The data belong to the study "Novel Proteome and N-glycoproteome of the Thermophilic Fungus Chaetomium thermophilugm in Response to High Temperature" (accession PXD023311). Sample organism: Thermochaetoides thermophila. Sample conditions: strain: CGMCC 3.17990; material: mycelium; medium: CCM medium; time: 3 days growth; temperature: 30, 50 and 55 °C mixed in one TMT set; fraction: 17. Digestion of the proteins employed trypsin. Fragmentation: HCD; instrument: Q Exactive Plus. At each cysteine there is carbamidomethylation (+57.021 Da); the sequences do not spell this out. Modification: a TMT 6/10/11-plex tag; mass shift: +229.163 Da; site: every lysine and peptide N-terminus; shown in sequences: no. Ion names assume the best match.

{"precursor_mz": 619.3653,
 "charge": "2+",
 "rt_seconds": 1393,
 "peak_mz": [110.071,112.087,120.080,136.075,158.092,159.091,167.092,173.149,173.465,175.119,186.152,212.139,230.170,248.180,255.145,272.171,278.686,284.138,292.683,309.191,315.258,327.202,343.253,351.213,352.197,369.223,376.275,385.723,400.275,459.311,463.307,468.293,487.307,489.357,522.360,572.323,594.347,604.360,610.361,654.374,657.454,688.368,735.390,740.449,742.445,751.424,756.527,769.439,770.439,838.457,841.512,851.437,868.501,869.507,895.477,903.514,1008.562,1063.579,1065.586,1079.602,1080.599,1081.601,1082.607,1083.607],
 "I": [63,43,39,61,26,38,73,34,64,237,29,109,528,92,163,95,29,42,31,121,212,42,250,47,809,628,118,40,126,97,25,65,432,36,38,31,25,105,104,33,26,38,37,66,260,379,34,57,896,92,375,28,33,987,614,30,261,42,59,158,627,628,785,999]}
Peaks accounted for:
175.119 y1
272.171 y2
369.223 y3
468.293 y4
654.374 y5
751.424 y6
838.457 y7
895.477 y8
343.253 b1
400.275 b2
487.307 b3
770.439 b5
869.507 b6
158.092 y1-NH3
255.145 y2-NH3
351.213 y3-H2O
352.197 y3-NH3
315.258 a1
459.311 a3
742.445 a5
841.512 a6
610.361 precursor-H2O++
284.138 int PW
112.087 R-NH3 immonium
159.091 W immonium
230.170 whole tag
Proposed peptides: {"LGSPWVPPR": "secure"}
Modified residues: only the fixed ones
Chemical formula: C56[13C]4H93N14[15N]O13
Intensity explained: 60%
Bonds covered: 8 of 8
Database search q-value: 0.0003
From protein: Coatomer subunit alpha (CTHT_0049000, G0SB59)
Organism: Chaetomium thermophilum
Observed mass: 1236.716 Da